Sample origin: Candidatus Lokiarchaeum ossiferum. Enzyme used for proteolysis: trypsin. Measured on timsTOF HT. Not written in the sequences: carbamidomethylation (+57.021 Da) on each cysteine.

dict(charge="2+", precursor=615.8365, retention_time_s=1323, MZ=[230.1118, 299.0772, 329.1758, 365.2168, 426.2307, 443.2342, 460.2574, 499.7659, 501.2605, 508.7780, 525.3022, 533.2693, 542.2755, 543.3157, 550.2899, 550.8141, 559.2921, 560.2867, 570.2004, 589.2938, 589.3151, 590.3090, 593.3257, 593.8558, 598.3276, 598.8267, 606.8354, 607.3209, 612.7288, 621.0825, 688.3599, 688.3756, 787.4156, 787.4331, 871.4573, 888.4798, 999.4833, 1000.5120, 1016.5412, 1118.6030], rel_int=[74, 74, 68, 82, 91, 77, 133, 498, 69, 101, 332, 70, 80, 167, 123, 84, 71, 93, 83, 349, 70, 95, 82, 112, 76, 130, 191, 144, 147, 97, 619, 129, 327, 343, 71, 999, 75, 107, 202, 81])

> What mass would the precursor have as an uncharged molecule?
1229.658 Da, calculated as (m/z − 1.00728) × 2.

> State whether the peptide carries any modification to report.
The answer is no.

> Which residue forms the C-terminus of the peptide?
It is lysine (K).

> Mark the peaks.
460.2574 y4, 589.2938 y5 +E, 688.3599 y6 +V, 787.4331 y7 +V, 888.4798 y8 +T, 1016.5412 y9 +Q, 508.7780 y9(2+), 559.2921 y10(2+) +T, 543.3157 b5, 329.1758 y3-NH3, 871.4573 y8-NH3, 499.7659 y9-H2O(2+), 550.2899 y10-H2O(2+), 426.2307 b4-H2O, 525.3022 b5-H2O, 606.8354 parent-H2O(2+), 607.3209 parent-NH3(2+)

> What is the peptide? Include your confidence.
LTQTVVENQAK, probability 99%

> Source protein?
Gelsolin-like domain-containing protein (NEF87_003151, A0ABY6HTX3), residues 460 to 470.

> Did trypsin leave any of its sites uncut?
No site was missed.